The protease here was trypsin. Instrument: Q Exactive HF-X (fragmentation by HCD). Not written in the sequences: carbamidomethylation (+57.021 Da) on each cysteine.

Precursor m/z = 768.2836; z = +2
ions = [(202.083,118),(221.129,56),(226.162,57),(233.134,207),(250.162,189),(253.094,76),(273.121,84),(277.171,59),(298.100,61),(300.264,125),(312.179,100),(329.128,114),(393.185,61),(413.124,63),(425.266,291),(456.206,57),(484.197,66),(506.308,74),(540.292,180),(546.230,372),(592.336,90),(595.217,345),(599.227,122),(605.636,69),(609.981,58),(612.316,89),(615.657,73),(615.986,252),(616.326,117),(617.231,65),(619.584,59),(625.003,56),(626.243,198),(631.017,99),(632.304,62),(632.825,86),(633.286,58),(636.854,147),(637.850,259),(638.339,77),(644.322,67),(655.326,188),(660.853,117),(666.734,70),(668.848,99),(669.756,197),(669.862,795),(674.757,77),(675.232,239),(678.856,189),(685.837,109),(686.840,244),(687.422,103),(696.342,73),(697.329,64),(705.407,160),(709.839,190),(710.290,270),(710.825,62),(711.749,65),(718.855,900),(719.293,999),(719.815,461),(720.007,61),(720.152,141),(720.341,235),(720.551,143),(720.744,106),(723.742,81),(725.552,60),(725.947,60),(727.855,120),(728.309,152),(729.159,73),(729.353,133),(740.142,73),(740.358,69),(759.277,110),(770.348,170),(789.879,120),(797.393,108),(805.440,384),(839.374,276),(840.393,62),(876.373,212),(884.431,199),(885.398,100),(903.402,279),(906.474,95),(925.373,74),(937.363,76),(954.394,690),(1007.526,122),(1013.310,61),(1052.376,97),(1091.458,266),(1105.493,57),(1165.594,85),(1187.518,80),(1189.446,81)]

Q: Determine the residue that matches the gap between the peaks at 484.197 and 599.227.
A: Peak-to-peak difference 115.030; matches aspartate (D), residue mass 115.027.

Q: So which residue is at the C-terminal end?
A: Residue: arginine (R).

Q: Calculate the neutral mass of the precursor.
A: In daltons, 1534.553, from (m/z − 1.00728) × 2.

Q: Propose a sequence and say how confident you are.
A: VSCHDS(+79.97)DDDIMR(+6.02), very high, 99%

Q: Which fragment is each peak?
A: 312.179 is y(2); 425.266 is y(3); 540.292 is y(4); 655.326 is y(5); 770.348 is y(6); 1052.376 is y(8); 1189.446 is y(9); 595.217 is y(9)^2; 675.232 is y(10)^2; 484.197 is b(4); 599.227 is b(5); 839.374 is y(7)-H3PO4; 954.394 is y(8)-H3PO4; 1091.458 is y(9)-H3PO4; 546.230 is y(9)-H3PO4^2; 626.243 is y(10)-H3PO4^2; 669.756 is y(11)-H3PO4^2; 329.128 is b(3)-H2O; 1013.310 is b(9)-H3PO4; 456.206 is a(4); 719.293 is parent-H3PO4^2; 759.277 is parent-H2O^2; 413.124 is CHD internal